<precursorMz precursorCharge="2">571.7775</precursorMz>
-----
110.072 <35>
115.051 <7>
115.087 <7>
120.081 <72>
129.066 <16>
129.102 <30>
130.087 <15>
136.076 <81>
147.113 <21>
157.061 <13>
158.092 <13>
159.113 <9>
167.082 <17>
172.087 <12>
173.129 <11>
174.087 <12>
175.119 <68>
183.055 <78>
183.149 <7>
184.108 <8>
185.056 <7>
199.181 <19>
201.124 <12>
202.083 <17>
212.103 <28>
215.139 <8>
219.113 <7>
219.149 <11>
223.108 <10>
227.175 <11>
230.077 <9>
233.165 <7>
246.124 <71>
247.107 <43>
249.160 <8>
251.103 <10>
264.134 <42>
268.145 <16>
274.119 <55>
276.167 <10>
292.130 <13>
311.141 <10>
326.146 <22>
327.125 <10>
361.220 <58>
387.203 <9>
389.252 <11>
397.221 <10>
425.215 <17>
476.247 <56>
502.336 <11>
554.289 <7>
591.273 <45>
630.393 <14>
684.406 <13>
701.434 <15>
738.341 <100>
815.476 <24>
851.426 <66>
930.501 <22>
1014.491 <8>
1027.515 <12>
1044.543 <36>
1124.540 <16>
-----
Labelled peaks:
y1 +R 175.119
y3 +SV 361.220
y4 +D 476.247
y5 +D 591.273
y6 +F 738.341
y7 +I 851.426
y8 +Y 1014.491
b2 +QY 292.130
y1-NH3 158.092
b2-H2O 274.119
b3-H2O 387.203
a2 264.134
immonium F 120.081
immonium Y 136.076
Putative IDs:
  QYIFDDSVR [99%]
Monoisotopic mass: 1141.5404 Da | Matched intensity: 45% | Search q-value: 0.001 | Observed mass: 1141.540 Da | Peptide ends: one end was not made by the enzyme | Residues the ladder does not order: S7-V8

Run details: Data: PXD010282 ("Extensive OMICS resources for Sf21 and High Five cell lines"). Organisms in this study: Spodoptera frugiperda and Trichoplusia ni. Recorded for this sample: strain: Sf21; material: cells; extract: tryptic peptides, high pH reversed-phase prefractionated; method: MaxQuant Andromeda peak list, HCD FTMS. The proteins underwent trypsin digestion. Note that fragments of known charge are reported as if singly charged.